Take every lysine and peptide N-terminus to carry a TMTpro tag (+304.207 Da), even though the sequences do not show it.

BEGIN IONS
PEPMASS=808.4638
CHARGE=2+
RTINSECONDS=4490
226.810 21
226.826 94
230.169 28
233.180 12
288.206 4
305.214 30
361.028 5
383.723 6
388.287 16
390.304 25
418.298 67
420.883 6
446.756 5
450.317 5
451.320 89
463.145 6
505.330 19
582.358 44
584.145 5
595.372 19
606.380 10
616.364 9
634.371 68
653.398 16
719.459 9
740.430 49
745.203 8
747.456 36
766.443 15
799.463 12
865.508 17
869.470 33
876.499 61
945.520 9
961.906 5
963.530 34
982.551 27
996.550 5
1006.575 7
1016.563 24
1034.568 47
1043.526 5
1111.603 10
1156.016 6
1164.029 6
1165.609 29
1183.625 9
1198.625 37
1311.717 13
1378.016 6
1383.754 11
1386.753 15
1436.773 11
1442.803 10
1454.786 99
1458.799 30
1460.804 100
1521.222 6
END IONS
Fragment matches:
* 451.320 = y1+
* 582.358 = y2+
* 653.398 = y3+
* 740.430 = y4+
* 869.470 = y5+
* 982.551 = y6+
* 1111.603 = y7+
* 1198.625 = y8+
* 418.298 = b1+
* 505.330 = b2+
* 634.371 = b3+
* 747.456 = b4+
* 876.499 = b5+
* 963.530 = b6+
* 1034.568 = b7+
* 1165.609 = b8+
* 616.364 = b3-H2O+
* 945.520 = b6-H2O+
* 1016.563 = b7-H2O+
* 390.304 = a1+
* 606.380 = a3+
* 719.459 = a4+
* 1006.575 = a7+
* 799.463 = parent-H2O++
* 305.214 = cleaved tag
Suggested sequence: LSEIESAMK
Estimated confidence: 0.99
Mods: only the fixed ones; Chemical formula: C58[13C]14H124N12[15N]4O22S; Precursor mass error: -1.1 ppm; Intensity explained: 57%; Cleavages seen: 8 of 8; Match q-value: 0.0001; Protein: Xanthine dehydrogenase (xdhA, Q6MJY3); Location: 423-431; Measured neutral mass: 1614.913 Da

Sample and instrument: Organism of origin: Bdellovibrio bacteriovorus HD100. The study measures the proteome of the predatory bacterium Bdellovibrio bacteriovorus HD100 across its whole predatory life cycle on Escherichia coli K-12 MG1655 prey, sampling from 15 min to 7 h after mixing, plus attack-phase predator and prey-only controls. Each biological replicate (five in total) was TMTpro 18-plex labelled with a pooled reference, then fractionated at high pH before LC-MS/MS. Protease used: trypsin. The mass spectrometer was Orbitrap Fusion Lumos.